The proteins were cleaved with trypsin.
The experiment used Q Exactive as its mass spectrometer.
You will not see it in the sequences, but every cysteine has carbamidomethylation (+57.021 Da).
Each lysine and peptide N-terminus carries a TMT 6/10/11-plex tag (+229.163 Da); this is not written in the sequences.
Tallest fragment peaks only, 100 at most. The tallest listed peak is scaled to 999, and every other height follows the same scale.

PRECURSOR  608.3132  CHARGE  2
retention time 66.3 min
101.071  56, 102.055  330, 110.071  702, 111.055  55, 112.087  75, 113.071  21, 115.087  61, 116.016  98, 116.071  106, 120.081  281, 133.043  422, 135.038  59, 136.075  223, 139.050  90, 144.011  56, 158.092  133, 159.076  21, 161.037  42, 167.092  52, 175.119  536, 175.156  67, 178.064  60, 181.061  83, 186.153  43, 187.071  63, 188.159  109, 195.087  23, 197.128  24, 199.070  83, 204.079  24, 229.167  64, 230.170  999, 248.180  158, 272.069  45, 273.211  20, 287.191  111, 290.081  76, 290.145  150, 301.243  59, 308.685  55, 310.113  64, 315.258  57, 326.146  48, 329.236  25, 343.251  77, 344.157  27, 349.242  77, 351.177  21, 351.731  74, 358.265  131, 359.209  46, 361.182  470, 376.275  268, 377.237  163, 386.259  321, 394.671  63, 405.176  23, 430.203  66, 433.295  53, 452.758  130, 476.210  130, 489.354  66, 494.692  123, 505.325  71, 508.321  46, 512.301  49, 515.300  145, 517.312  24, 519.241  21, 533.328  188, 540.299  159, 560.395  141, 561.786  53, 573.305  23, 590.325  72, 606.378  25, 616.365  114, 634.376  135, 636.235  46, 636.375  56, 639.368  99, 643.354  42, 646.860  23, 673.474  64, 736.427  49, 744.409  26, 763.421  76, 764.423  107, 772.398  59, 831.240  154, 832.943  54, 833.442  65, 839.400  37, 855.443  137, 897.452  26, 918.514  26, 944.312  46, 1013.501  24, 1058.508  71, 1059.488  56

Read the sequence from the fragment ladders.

The precursor's neutral mass is 1214.612 Da, given m/z 608.3132 and charge 2+.

From the C-terminus, the y series, with water plus one proton (19.018) as its origin:
y1 175.119: +156.101 = R
y ion 361.182: +186.063 = tentatively W, or A + D, or E + G, order unknown
y ion 476.210: +115.028 = a mass that would fit D
Remainder from the last y ion to MH+: 739.41 = a gap of unknown composition

b ladder (N-terminus first), start = proton (1.007):
b1 377.237: +376.230 = F with the terminal +229.16
b2 540.299: +163.062 = Y
b3 639.368: +99.069 = V
b5 855.443: +216.075 = tentatively D + T, or E + S, order unknown
How far from the last b ion to MH+ minus water? 342.17 = tentatively R + W, order unknown

Between the cleavages of b 639.368 and y 476.210, by the precursor mass: 101.05 = T

From these steps alone: FYVT<115.028><186.063>R.

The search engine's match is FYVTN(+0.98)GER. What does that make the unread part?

N(+0.98) accounts for the 115.028 gap (calc. 115.027).
GE accounts for the 186.063 gap (calc. 186.064).
Calculated mass 1214.613 Da; observed 1214.612 Da.

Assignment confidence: confident, 99%
Marked peaks:
ion	m/z
cleaved tag	230.170
y1	175.119
y3	361.182
Imm-E	102.055
Imm-F	120.081
Imm-Y	136.075
b1	377.237
b2	540.299
b5	855.443
y1-NH3	158.092
y4	476.210
b3	639.368
a1	349.242
Imm-R-NH3	112.087
a2	512.301
y3-NH3	344.157